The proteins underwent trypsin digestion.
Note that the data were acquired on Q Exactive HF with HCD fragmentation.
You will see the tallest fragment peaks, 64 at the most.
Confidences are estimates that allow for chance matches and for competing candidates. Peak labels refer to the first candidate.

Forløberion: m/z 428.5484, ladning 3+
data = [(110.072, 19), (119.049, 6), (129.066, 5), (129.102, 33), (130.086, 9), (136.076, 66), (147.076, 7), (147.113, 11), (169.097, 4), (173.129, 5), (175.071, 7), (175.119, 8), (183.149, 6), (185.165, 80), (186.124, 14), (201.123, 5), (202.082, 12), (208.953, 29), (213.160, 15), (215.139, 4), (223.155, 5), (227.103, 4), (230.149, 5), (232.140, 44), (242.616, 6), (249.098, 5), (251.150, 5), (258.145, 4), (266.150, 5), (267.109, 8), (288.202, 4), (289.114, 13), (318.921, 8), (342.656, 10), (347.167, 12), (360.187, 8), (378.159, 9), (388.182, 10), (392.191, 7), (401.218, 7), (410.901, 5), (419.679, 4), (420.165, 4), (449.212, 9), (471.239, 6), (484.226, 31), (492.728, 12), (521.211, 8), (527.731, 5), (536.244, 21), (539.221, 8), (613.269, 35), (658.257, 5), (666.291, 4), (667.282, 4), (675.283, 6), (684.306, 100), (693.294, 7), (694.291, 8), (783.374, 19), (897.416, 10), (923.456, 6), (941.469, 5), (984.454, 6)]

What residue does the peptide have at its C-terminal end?
The residue is arginine (R).

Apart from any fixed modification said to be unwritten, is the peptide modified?
No, none.

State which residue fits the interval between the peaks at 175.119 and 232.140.
With a residue mass of 57.021, glycine (G) matches the gap of 57.021.

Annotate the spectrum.
110.072 = imm. H, 147.076 = internal SS-CO, 173.129 = internal LS-CO, 175.071 = internal SS, 175.119 = y1, 185.165 = a2, 201.123 = internal LS, 202.082 = internal SN, 213.160 = b2, 232.140 = y2, 242.616 = y4 2+, 249.098 = internal EH-H2O, 267.109 = internal EH, 289.114 = internal SSN, 342.656 = y6 2+, 347.167 = y3, 388.182 = internal SSNV, 392.191 = y7 2+, 449.212 = y8 2+, 484.226 = y4, 492.728 = y9 2+, 527.731 = y10-NH3 2+, 536.244 = y10 2+, 613.269 = y5, 666.291 = y6-H2O, 667.282 = y6-NH3, 684.306 = y6, 783.374 = y7, 897.416 = y8, 984.454 = y9

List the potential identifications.
VLSSNVAEHDGR 99%

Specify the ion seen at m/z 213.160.
mz=213.160; ion=b2; description=the first 2 residues (VL), charge 1+